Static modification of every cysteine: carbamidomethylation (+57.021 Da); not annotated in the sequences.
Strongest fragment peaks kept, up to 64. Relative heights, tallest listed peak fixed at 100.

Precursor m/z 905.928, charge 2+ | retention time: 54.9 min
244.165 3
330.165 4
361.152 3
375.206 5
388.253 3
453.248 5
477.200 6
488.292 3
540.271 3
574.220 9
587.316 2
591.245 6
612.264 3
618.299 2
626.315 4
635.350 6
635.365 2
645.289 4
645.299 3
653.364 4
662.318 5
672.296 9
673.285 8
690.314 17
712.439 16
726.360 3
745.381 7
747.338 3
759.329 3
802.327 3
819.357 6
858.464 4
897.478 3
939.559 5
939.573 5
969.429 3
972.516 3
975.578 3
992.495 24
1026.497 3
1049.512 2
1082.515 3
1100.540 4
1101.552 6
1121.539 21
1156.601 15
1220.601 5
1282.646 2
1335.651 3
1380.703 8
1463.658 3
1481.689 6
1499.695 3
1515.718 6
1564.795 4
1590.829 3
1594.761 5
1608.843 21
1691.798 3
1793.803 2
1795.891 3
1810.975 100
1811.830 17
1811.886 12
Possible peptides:
1) TDLM(ox)NVEPMEFIMPK, 0.99
Modified residues: oxidation on M4 | Elemental formula: C79H127N17O25S3 | Monoisotopic mass: 1809.8351 Da | Bonds covered: 10 of 14 | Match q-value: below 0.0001 | From protein: Beta sliding clamp (dnaN, A0A3M7TGK3) | Taxon: Chryseobacterium nematophagum | Precursor neutral mass: 1809.841 Da | Residues whose order the peaks leave open: T1-D2, P8-E10, P14-K15
Annotated peaks: [(244.165, "y(2)"), (330.165, "b(3)"), (361.152, "internal M(ox)NV"), (375.206, "y(3)"), (477.200, "b(4)"), (488.292, "y(4)"), (574.220, "b(5)-NH3"), (591.245, "b(5)"), (618.299, "internal PMEFI"), (626.315, "b(6)-CH4SO"), (635.365, "y(5)"), (662.318, "a(6)"), (672.296, "b(6)-H2O"), (673.285, "b(6)-NH3"), (690.314, "b(6)"), (802.327, "b(7)-NH3"), (819.357, "b(7)"), (992.495, "y(8)"), (1121.539, "y(9)"), (1220.601, "y(10)"), (1463.658, "y(12)-H2O"), (1481.689, "y(12)"), (1594.761, "y(13)"), (1691.798, "y(14)-H2O")]

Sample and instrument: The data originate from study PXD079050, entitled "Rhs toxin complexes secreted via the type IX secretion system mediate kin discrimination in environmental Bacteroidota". The sample under study is from Chryseobacterium nematophagum. Recorded for this sample: material: culture supernatant (secreted proteins); time: overnight culture; extract: TCA precipitation. Peptides were generated by digestion with trypsin. Run on timsTOF HT.